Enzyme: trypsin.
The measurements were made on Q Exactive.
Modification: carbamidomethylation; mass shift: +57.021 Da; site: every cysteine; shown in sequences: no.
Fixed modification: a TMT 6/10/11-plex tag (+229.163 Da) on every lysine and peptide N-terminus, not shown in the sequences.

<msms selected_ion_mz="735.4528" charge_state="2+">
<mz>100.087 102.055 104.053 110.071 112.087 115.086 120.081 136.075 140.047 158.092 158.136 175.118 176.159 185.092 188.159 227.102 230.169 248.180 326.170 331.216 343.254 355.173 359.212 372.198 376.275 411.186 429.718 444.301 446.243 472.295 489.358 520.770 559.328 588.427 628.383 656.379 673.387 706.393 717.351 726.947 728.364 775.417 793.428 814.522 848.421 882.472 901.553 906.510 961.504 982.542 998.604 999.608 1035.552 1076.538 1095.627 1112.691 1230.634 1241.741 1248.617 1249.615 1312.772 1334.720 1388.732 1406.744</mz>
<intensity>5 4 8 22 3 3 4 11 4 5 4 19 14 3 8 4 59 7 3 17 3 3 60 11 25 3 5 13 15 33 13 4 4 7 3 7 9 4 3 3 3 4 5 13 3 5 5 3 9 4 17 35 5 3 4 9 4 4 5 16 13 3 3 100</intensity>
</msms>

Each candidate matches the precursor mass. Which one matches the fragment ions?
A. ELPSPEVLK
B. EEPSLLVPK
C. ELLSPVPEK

Answer: A
Matched b and y ions: 10 for A, 2 for B and 4 for C.

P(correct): 99%
Ion assignments:
102.06	E immonium
230.17	cleaved tag
326.17	int PEV
331.22	a1
359.21	b1
376.28	y1
411.19	int PSPE
444.30	a2
472.30	b2
489.36	y2
588.43	y3
628.38	a4
656.38	b4
814.52	y5
882.47	b6
901.55	y6
998.60	y7